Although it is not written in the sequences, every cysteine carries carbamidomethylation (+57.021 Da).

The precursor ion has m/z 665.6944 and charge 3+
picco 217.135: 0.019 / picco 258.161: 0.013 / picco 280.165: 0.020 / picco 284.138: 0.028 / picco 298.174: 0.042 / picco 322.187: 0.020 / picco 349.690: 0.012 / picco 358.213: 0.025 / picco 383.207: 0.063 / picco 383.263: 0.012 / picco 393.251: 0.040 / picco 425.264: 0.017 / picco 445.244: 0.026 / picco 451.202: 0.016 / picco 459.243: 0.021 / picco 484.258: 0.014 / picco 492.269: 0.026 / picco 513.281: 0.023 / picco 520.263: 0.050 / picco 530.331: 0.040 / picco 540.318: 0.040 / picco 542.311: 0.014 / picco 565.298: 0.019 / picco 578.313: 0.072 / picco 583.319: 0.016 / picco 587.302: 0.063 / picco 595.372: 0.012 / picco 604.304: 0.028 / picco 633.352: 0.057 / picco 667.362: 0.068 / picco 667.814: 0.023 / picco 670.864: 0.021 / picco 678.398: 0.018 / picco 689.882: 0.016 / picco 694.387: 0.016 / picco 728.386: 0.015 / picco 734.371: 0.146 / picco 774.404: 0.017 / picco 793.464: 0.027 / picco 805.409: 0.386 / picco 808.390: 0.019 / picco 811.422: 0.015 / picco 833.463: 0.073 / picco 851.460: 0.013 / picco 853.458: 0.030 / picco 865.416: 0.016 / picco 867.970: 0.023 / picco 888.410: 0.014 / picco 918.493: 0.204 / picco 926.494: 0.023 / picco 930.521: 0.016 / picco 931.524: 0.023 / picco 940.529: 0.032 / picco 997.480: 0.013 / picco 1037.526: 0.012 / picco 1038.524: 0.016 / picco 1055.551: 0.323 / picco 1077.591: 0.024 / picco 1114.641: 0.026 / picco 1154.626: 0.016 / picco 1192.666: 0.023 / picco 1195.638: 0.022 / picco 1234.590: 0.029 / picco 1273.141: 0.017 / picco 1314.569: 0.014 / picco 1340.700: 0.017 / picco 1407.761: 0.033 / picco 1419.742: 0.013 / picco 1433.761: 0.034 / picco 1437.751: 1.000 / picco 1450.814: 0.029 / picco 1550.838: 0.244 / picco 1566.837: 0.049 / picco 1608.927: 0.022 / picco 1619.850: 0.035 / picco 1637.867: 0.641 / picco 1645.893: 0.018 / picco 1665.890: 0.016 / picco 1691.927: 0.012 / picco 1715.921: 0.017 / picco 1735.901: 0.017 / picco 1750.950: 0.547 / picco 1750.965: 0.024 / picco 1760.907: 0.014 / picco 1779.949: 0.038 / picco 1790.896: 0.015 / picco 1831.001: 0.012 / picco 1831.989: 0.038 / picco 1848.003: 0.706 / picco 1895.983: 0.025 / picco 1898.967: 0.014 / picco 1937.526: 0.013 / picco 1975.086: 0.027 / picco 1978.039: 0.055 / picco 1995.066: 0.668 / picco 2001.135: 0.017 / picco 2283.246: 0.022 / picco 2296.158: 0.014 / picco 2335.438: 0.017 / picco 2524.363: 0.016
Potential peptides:
- FPLSLPWVHLAFQHFR - secure, 99%
Mods: none; Molecular formula: C100H139N25O19; Precursor mass error: -3.3 ppm; Cleavages seen: 14 of 15; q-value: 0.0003; Protein match: E3 ubiquitin-protein ligase RNF213 (Rnf213, E9Q555)
Fragment ions: 322.187 [y(2)] | 459.243 [y(3)] | 587.302 [y(4)] | 734.371 [y(5)] | 805.409 [y(6)] | 918.493 [y(7)] | 1055.551 [y(8)] | 1154.626 [y(9)] | 1340.700 [y(10)] | 1437.751 [y(11)] | 1550.838 [y(12)] | 1637.867 [y(13)] | 1750.950 [y(14)] | 1848.003 [y(15)] | 358.213 [b(3)] | 445.244 [b(4)] | 940.529 [b(8)] | 1077.591 [b(9)] | 1038.524 [y(8)-NH3] | 1619.850 [y(13)-H2O] | 540.318 [b(5)-H2O] | 217.135 [a(2)] | 1995.066 [p] | 280.165 [internal PLS-H2O] | 284.138 [internal PW] | 298.174 [internal PLS] | 383.207 [internal PWV] | 484.258 [internal SLPW] | 520.263 [internal PWVH] | 633.352 [internal PWVHL] | 694.387 [internal PLSLPW]

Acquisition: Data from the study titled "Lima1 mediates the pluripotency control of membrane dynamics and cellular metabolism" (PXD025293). The sample was taken from Mus musculus. Conditions of this sample: treatment: proximity-dependent biotinylation of Lima1 interactors; extract: anti-biotin antibody enrichment of biotinylated peptides. Cleaved with trypsin. Data acquired on timsTOF Pro. Fragments with a clear isotope pattern were recalculated as singly charged ions.